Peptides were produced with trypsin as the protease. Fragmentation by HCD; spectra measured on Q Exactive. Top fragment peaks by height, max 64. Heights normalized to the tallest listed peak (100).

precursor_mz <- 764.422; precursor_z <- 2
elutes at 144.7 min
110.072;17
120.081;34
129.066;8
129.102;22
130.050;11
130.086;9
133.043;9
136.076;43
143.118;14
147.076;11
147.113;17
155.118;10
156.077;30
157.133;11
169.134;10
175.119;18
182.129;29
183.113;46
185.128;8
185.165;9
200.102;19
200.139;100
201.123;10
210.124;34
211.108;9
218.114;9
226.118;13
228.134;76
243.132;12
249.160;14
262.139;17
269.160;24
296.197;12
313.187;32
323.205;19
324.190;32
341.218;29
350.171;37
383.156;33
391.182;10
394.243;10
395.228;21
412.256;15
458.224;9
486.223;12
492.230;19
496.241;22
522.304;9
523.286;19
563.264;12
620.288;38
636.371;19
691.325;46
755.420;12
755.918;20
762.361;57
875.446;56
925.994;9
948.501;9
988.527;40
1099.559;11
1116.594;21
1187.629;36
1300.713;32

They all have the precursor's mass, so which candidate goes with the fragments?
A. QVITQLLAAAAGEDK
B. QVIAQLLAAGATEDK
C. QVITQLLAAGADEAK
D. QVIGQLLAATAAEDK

B, that is, QVIAQLLAAGATEDK. Count the b and y ions that match: 7 for A, 16 for B, 5 for C and 7 for D.

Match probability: 0.99
Marked peaks: 129.066 (internal AG), 129.102 (y1-18), 130.086 (y1-17), 147.113 (y1), 157.133 (internal IA-28), 185.128 (internal IA), 200.102 (internal AQ), 200.139 (a2), 210.124 (b2-18), 211.108 (b2-17), 228.134 (b2), 262.139 (y2), 313.187 (internal IAQ), 323.205 (b3-18), 324.190 (b3-17), 341.218 (b3), 391.182 (y3), 394.243 (b4-18), 395.228 (b4-17), 412.256 (b4), 492.230 (y4), 522.304 (b5-18), 523.286 (b5-17), 563.264 (y5), 620.288 (y6), 636.371 (b6-17), 691.325 (y7), 755.420 (prec-18^2+), 755.918 (prec-18^2+ iso1), 762.361 (y8), 875.446 (y9), 988.527 (y10), 1099.559 (y11-17), 1116.594 (y11), 1187.629 (y12), 1300.713 (y13)